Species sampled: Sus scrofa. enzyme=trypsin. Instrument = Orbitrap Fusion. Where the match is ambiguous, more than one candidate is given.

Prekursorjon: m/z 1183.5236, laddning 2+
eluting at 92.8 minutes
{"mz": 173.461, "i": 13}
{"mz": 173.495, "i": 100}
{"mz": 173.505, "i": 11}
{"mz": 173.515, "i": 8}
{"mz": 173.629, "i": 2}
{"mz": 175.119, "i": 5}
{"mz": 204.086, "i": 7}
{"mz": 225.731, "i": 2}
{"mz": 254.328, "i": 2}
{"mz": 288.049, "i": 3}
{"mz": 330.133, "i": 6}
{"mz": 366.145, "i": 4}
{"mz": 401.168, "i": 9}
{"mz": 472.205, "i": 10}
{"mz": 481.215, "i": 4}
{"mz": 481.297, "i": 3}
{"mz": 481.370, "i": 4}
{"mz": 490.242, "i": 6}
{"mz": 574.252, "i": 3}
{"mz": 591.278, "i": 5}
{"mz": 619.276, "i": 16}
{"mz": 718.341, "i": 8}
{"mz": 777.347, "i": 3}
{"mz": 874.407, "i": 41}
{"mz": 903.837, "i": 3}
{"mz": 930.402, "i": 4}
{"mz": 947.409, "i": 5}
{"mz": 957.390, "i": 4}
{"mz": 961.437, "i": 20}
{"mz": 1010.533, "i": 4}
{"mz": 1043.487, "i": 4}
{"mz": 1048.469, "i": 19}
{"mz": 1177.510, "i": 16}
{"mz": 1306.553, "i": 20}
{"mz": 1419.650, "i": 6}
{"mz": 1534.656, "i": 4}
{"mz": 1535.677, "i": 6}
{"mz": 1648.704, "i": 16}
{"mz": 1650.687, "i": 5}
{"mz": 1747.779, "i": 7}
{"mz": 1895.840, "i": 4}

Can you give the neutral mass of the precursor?
The calculation (m/z − 1.00728) × 2 returns 2365.033 Da.

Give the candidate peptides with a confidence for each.
AAEEAFVNDIEESSPGTEWER, high, 99%

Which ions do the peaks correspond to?
ion	m/z
y1	175.119
y3	490.242
y6	777.347
y7	874.407
y8	961.437
y9	1048.469
y10	1177.510
y11	1306.553
y12	1419.650
y13	1534.656
y14	1648.704
b4	401.168
b5	472.205
b6	619.276
b7	718.341
b9	947.409
b17	1747.779
a6	591.278

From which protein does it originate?
Clathrin light chain (A0A480WH11), residues 190 to 210; it is shared, with other genes numbering 7.

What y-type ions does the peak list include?
y1, y3, y6, y7, y8, y9, y10, y11, y12, y13 and y14.

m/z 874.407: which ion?
That peak, m/z 874.407, is y7: the last 7 residues (PGTEWER), charge 1+.